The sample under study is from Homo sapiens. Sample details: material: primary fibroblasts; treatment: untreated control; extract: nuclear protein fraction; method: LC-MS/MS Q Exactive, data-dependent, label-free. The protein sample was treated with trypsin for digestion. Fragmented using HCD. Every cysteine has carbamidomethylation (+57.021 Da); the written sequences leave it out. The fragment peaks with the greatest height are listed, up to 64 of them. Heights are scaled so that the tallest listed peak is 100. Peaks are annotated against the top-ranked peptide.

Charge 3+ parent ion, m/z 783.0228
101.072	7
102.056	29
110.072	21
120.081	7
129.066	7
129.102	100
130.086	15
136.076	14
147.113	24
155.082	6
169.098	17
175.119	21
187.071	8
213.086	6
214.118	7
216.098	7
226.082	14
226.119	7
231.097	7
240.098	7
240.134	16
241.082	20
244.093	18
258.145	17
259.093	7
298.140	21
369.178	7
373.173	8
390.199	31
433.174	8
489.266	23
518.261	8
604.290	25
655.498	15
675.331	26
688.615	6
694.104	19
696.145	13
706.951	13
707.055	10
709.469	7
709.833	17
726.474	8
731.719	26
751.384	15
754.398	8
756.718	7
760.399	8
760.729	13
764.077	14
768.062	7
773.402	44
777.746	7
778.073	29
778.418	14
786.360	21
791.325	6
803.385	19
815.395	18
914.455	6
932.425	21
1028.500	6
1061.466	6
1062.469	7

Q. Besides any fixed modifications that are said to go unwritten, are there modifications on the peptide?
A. Yes, the peptide bears oxidation on M4.

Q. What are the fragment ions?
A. 147.113 = y1 +K; 390.199 = y3 +NE; 489.266 = y4 +V; 604.290 = y5 +D; 675.331 = y6 +A; 803.385 = y7 +Q; 932.425 = y8 +E; 1061.466 = y9 +E; 518.261 = b4; 815.395 = b7 +PAE; 914.455 = b8 +V; 1028.500 = b9 +N; 129.102 = y1-H2O; 130.086 = y1-NH3; 258.145 = y2-H2O; 373.173 = y3-NH3; 786.360 = y7-NH3; 298.140 = internal-PAE; 101.072 = immonium Q; 102.056 = immonium E; 1062.469 = y9 isotope

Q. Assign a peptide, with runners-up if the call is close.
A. IKEM(+15.99)PAEVNEEEEQADVNEK
Estimated confidence: high, 99%
Close rivals: none

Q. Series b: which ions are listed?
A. b4, b7, b8 and b9.

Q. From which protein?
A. Protein Shroom3 (SHROOM3, Q8TF72), residues 1763 to 1782.

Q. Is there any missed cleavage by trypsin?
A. The sequence shows 1: after K2.

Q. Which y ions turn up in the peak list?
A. y1, y3, y4, y5, y6, y7, y8 and y9.